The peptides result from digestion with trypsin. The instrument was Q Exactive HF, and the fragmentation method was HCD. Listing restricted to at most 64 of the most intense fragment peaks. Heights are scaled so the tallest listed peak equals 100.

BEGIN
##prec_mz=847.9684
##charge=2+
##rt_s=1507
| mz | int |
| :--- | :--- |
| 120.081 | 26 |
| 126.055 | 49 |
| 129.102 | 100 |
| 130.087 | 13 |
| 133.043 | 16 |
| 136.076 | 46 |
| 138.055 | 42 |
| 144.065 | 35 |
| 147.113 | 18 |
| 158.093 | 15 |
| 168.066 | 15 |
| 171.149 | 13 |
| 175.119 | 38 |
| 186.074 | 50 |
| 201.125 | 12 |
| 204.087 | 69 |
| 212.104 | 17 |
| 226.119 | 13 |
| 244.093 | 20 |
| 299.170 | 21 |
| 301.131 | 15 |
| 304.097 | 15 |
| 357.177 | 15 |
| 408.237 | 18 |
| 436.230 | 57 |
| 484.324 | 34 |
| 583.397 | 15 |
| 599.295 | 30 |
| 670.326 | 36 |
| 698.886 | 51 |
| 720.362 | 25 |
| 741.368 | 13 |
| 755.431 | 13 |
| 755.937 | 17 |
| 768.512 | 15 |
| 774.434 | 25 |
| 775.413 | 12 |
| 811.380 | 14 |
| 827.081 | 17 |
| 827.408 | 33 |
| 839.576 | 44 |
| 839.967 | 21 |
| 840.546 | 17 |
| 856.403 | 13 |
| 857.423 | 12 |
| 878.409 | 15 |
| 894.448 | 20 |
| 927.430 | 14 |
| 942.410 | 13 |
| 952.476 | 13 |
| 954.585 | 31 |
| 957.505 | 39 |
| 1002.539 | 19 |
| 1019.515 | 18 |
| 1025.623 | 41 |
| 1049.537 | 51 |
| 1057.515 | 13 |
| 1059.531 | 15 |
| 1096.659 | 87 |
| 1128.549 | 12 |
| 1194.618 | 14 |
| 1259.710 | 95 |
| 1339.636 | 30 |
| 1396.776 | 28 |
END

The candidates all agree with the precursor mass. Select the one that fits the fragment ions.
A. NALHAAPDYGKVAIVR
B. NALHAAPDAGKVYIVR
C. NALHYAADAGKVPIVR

The answer is C.

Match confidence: near certain, 99%
Explained peaks: 1259.710 y12, 1096.659 y11, 436.230 b4, 698.886 y13++, 136.076 Y immonium, 1025.623 y10, 175.119 y1, 670.326 b6, 484.324 y4, 954.585 y9, 599.295 b5, 1396.776 y13, 299.170 b3, 244.093 DAG internal, 408.237 a4, 755.937 y14++ isotope, 158.093 a2, 768.512 y7, 583.397 y5, 927.430 b9, 741.368 b7, 856.403 b8, 755.431 y14++